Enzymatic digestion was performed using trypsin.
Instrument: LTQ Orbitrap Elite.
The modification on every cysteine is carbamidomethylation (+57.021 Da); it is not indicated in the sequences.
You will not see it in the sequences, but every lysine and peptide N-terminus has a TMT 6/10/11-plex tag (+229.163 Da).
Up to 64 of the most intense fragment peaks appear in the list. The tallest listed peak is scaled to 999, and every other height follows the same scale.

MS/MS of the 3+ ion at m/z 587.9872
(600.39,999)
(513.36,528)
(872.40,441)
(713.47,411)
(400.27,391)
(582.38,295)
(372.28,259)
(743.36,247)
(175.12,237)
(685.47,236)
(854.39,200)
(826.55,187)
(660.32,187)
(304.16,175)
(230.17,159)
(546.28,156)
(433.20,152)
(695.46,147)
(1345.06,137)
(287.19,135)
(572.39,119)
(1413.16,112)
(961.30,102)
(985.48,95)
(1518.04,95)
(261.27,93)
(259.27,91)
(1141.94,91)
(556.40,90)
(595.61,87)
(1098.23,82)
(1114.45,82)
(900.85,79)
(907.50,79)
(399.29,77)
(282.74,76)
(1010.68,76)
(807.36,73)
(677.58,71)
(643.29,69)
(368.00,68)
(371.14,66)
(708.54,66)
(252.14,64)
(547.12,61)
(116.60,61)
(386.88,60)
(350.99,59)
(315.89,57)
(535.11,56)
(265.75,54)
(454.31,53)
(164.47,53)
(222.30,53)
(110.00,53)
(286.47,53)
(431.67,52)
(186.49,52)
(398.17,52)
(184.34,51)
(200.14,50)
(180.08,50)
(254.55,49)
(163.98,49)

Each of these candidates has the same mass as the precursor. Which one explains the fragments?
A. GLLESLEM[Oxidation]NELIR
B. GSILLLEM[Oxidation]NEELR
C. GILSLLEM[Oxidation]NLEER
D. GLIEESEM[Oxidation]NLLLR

(C)

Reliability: very high
Ions assigned:
175.12: y1
230.17: whole tag
287.19: b1
304.16: y2
372.28: a2
400.27: b2
433.20: y3
513.36: b3
546.28: y4
572.39: a4
582.38: b4-H2O
600.39: b4
660.32: y5
685.47: a5
695.46: b5-H2O
713.47: b5
743.36: y6-CH4SO
807.36: y6
826.55: b6
872.40: y7-CH4SO